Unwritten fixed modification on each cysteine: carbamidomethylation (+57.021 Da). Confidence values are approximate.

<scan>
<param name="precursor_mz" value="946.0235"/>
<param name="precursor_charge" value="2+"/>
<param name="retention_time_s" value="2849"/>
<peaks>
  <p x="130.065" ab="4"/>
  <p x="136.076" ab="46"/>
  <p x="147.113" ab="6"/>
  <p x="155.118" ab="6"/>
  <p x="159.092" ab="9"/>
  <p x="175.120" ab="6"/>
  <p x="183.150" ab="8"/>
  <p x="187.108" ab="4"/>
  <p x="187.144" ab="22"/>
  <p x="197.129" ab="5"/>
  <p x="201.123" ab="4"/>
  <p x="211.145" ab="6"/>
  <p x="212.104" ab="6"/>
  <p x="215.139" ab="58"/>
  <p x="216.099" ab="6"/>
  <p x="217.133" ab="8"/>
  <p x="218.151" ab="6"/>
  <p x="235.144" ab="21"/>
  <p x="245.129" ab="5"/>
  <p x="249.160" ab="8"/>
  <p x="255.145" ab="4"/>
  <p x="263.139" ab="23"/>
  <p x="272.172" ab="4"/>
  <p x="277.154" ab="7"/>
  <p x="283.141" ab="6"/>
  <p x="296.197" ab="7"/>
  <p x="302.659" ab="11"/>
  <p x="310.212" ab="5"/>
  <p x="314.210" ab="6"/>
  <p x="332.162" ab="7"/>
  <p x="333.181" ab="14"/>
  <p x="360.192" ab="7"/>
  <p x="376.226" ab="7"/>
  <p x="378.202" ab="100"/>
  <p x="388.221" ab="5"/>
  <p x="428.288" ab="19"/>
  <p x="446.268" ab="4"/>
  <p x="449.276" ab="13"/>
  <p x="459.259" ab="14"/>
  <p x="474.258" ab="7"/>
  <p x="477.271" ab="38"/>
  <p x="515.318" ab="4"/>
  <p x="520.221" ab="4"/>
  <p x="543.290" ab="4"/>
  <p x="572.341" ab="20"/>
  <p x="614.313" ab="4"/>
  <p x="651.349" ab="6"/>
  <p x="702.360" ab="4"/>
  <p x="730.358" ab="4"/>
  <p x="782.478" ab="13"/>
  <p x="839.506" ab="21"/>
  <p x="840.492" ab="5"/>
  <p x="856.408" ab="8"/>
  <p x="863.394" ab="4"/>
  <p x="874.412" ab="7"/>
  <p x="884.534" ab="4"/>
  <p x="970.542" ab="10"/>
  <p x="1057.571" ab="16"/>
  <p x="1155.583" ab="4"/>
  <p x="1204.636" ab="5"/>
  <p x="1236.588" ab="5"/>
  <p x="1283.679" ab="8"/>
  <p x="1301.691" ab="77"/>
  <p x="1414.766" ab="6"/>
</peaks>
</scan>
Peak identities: y1 +K 147.11; y2 +A 218.15; y4 +PL 428.29; y5 +S 515.32; y6 +G 572.34; y8 +PI 782.48; y9 +G 839.51; y10 +M 970.54; y11 +S 1057.57; y12 +F 1204.64; y13 +P 1301.69; y13^2+ 651.35; y14 +I 1414.77; b2 +TL 215.14; b3 +Y 378.20; b4 +V 477.27; y2-NH3 201.12; y3-NH3 314.21; y13-H2O 1283.68; b2-H2O 197.13; b3-H2O 360.19; b4-H2O 459.26; a2 187.14; a4 449.28; internal IP-CO 183.15; internal IP 211.15; internal PF-CO 217.13; internal YV-CO 235.14; internal PF 245.13; internal LY-CO 249.16; internal YV 263.14; internal LY 277.15; internal VIP 310.21; internal PFS 332.16; internal LYV 376.23; internal PFSMG 520.22; Imm-Y 136.08
Candidates, best first: {"TLYVIPFSMGPIGSPLAK": "confident, 99%"}
Mods: none; Error: -0.0 ppm; Share of listed intensity explained: 80%; Bond coverage: 14 of 17; Order not fixed by the main ion series: T1-L2, P11-I12, P15-L16

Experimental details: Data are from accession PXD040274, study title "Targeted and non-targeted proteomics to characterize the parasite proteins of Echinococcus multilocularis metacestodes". Organism of origin: Echinococcus multilocularis. Cleaved with trypsin. Fragmentation method: HCD.